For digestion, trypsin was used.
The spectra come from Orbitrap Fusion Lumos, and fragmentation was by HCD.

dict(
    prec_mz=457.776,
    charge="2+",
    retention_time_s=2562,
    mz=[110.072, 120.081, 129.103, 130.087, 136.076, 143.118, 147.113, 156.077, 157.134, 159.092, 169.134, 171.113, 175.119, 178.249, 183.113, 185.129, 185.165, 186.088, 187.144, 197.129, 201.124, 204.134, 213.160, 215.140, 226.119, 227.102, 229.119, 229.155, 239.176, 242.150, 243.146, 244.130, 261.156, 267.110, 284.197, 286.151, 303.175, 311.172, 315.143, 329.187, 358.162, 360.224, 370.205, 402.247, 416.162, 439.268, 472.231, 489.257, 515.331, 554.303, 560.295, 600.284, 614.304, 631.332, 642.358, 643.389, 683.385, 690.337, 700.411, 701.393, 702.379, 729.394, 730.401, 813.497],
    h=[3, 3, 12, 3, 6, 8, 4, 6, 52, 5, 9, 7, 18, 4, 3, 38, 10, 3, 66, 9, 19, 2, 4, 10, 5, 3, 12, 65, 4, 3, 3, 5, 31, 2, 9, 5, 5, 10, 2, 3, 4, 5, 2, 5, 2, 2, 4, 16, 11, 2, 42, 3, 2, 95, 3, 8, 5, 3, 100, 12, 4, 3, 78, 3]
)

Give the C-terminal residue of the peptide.
It is arginine (R).

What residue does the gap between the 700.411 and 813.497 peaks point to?
The gap amounts to 113.086; the matching residue is leucine or isoleucine (L/I) at residue mass 113.084.

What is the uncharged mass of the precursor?
Neutral mass = 2 × (m/z − 1.00728) = 913.537 Da.

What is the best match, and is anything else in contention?
TLGQLNLR, firm, 99%

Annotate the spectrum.
175.119  y1
187.144  a2
197.129  b2-H2O
215.140  b2
402.247  y3
515.331  y4
643.389  y5
683.385  y6-NH3
700.411  y6
813.497  y7
Probably mixed in: ALVAAWQR/2 at m/z 457.76, with b2 185.129, b3 284.197, y2 303.175, y3 489.257, y4 560.295, y5 631.332, y6 730.401